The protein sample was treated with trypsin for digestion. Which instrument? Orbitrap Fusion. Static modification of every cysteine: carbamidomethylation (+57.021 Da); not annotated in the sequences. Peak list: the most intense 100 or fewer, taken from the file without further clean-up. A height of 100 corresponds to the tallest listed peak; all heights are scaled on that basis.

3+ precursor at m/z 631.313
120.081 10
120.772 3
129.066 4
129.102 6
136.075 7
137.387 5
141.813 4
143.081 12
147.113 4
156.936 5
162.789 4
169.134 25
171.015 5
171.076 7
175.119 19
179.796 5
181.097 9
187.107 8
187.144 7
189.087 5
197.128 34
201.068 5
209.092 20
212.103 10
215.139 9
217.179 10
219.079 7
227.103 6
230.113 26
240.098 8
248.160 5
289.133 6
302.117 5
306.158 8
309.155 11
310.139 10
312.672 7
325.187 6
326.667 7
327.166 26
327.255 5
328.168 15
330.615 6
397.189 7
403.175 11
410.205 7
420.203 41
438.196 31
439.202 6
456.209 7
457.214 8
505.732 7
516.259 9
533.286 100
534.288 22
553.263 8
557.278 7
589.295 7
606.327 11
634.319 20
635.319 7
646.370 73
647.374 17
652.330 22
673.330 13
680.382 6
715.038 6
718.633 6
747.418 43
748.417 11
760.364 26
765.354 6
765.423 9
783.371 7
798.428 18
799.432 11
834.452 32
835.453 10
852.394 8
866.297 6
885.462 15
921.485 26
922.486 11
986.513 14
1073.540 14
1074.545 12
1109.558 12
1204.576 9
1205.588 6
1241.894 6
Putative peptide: EPTQPVMSTSSTILNMR
Estimated probability: 0.99
Modifications: none
Formula: C78H134N22O28S2
Calculated monoisotopic mass: 1890.9179 Da
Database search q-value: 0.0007
Observed mass: 1890.917 Da
Order not fixed by the main ion series: E1-P2, T3-Q4, S8-T9
Interpreted peaks: [(533.286, "y4"), (646.370, "y5"), (747.418, "y6"), (420.203, "y3"), (197.128, "internal PV"), (834.452, "y7"), (438.196, "b4-H2O"), (230.113, "internal TQ"), (327.166, "internal PTQ"), (921.485, "y8"), (169.134, "internal PV-CO"), (652.330, "b6"), (534.288, "y4 13C"), (634.319, "b6-H2O"), (209.092, "b2-H2O"), (175.119, "y1"), (647.374, "y5 13C"), (328.168, "internal PVM"), (1109.558, "y10"), (922.486, "y8 13C"), (309.155, "internal PTQ-H2O"), (748.417, "y6 13C"), (403.175, "y3-NH3"), (212.103, "internal TQ-H2O"), (835.453, "y7 13C"), (310.139, "b3-H2O"), (516.259, "y4-NH3"), (215.139, "internal TI"), (852.394, "b8-H2O"), (306.158, "y2"), (553.263, "b5"), (219.079, "internal MS"), (783.371, "b7"), (171.076, "internal ST-H2O"), (187.144, "internal TI-CO"), (635.319, "b6-H2O 13C"), (456.209, "b4"), (289.133, "y2-NH3"), (765.354, "b7-H2O"), (227.103, "b2"), (439.202, "b4-H2O 13C"), (325.187, "internal QPV"), (201.068, "internal MS-H2O"), (189.087, "internal ST")]